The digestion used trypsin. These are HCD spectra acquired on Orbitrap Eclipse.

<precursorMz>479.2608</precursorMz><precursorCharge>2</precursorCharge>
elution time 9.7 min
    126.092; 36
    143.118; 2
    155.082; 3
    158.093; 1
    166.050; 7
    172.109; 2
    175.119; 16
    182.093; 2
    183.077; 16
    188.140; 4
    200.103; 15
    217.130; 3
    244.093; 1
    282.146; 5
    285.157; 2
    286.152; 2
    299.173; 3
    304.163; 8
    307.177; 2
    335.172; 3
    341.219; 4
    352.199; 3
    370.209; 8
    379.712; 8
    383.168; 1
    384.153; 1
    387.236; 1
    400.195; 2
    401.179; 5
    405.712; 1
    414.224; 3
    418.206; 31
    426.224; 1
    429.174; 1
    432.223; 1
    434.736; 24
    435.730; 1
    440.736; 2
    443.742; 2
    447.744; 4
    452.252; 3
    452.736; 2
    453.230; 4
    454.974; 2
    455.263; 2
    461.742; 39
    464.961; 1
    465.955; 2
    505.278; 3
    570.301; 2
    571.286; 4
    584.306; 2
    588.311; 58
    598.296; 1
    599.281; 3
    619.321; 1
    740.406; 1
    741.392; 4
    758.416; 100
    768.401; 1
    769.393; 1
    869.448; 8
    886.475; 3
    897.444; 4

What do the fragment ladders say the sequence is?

For the precursor at m/z 479.2608 in charge state 2+, the neutral mass is 956.507 Da.

For the y series, read from the C-terminus and start from water plus a proton (19.018):
y1 175.119: +156.101 = R
y2 304.163: +129.044 = E
y3 418.206: +114.043 = N
y? 588.311: +170.105 = a gap, perhaps A + V, or G + L/I
y? 758.416: +170.105 = a gap, perhaps A + V, or G + L/I
y? 886.475: +128.059 = Q
The gap from the last y ion to the whole peptide (MH+) is 71.04, which corresponds to A

Starting from a proton (1.007), the b series reads from the N-terminus:
b2 200.103: +199.096 = a gap, perhaps A + Q
b? 370.209: +170.106 = a gap, perhaps A + V, or G + L/I

The steps fix AQ[170.106 Da][170.105 Da]NER, where a mass stands for residues that they leave open.

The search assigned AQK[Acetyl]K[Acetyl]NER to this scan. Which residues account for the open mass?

The gap of 170.106 is K[Acetyl], calculated 170.106.
The gap of 170.105 is K[Acetyl], calculated 170.106.
The whole peptide comes to 956.504 Da, against 956.507 measured.

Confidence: probable
Marked peaks: y5 at 758.416 | y4 at 588.311 | imm(K(ac)-NH3) at 126.092 | y3 at 418.206 | y6-H2O^2 at 434.736 | y1 at 175.119 | b2-NH3 at 183.077 | b2 at 200.103 | y6-NH3 at 869.448 | y5^2 at 379.712 | b3 at 370.209 | y2 at 304.163 | y3-NH3 at 401.179 | int(K[Acetyl]K[Acetyl]) at 341.219 | y4-NH3 at 571.286 | y5-NH3 at 741.392 | b3-H2O at 352.199 | y6 at 886.475 | int(QK[Acetyl]) at 299.173 | y6^2 at 443.742 | int(K[Acetyl]N) at 285.157 | imm(K(ac)) at 143.118 | a2 at 172.109 | y4-H2O at 570.301 | int(K[Acetyl]K[Acetyl]N) at 455.263 | y2-H2O at 286.152 | b2-H2O at 182.093 | y3-H2O at 400.195 | int(K[Acetyl]K[Acetyl]NE) at 584.306 | y1-NH3 at 158.093 | y5-H2O at 740.406 | int(NE) at 244.093